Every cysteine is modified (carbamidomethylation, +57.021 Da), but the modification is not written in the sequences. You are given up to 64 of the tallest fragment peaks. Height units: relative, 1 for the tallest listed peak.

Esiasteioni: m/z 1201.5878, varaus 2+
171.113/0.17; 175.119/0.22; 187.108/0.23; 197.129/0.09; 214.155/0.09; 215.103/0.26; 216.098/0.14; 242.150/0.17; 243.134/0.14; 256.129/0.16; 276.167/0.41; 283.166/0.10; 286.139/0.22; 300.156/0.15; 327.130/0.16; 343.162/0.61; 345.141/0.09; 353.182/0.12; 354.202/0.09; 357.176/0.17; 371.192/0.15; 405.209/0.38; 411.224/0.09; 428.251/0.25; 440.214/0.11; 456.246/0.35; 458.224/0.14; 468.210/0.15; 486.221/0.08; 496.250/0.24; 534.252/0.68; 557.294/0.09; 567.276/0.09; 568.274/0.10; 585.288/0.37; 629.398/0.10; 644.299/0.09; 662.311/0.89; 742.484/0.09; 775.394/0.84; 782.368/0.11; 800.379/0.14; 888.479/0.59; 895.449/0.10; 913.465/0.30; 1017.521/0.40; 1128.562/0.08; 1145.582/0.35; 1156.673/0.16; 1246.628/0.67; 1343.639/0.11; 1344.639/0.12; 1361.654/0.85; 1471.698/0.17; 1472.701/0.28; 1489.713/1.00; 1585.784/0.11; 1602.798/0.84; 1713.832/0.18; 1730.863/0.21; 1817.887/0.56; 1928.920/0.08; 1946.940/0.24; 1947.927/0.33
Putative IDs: {"DVAGLESQLQDTQELLQEETR": "99%"}
Chemical formula: C99H164N28O41 | Error: +0.1 ppm | Explained intensity: 91% | Cleavages seen: 19 of 20 | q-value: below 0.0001 | Species: Dicentrarchus labrax
Fragment assignments:
171.113/0.17 [internal VA]; 175.119/0.22 [y1]; 187.108/0.23 [a2]; 197.129/0.09 [unknown]; 214.155/0.09 [internal QL-CO]; 215.103/0.26 [b2]; 216.098/0.14 [internal SQ]; 242.150/0.17 [internal QL]; 243.134/0.14 [internal LE]; 256.129/0.16 [unknown]; 276.167/0.41 [y2]; 283.166/0.10 [unknown]; 286.139/0.22 [b3]; 300.156/0.15 [internal GLE]; 327.130/0.16 [internal ESQ-H2O]; 343.162/0.61 [b4]; 345.141/0.09 [internal ESQ]; 353.182/0.12 [internal QEL-H2O]; 354.202/0.09 [unknown]; 357.176/0.17 [internal LQD]; 371.192/0.15 [internal QEL]; 405.209/0.38 [y3]; 411.224/0.09 [unknown]; 428.251/0.25 [a5]; 440.214/0.11 [unknown]; 456.246/0.35 [b5]; 458.224/0.14 [internal LESQ]; 468.210/0.15 [unknown]; 486.221/0.08 [unknown]; 496.250/0.24 [unknown]; 534.252/0.68 [y4]; 557.294/0.09 [a6]; 567.276/0.09 [b6-H2O]; 568.274/0.10 [unknown]; 585.288/0.37 [b6]; 629.398/0.10 [unknown]; 644.299/0.09 [y5-H2O]; 662.311/0.89 [y5]; 742.484/0.09 [unknown]; 775.394/0.84 [y6]; 782.368/0.11 [b8-H2O]; 800.379/0.14 [b8]; 888.479/0.59 [y7]; 895.449/0.10 [b9-H2O]; 913.465/0.30 [b9]; 1017.521/0.40 [y8]; 1128.562/0.08 [y9-NH3]; 1145.582/0.35 [y9]; 1156.673/0.16 [unknown]; 1246.628/0.67 [y10]; 1343.639/0.11 [y11-H2O]; 1344.639/0.12 [y11-NH3]; 1361.654/0.85 [y11]; 1471.698/0.17 [y12-H2O]; 1472.701/0.28 [y12-H2O M+1]; 1489.713/1.00 [y12]; 1585.784/0.11 [y13-NH3]; 1602.798/0.84 [y13]; 1713.832/0.18 [y14-NH3]; 1730.863/0.21 [y14]; 1817.887/0.56 [y15]; 1928.920/0.08 [y16-H2O]; 1946.940/0.24 [y16]; 1947.927/0.33 [y16 M+1]

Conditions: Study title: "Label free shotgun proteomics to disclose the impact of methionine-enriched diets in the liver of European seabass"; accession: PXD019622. The biological material was derived from Dicentrarchus labrax. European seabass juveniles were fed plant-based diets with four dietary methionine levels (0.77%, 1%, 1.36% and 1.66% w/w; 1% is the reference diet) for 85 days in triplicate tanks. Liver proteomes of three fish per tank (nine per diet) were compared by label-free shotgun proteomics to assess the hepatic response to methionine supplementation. Recorded for this sample: material: liver; time: 85 days of feeding. The protease here was trypsin. Note that the instrument was Q Exactive.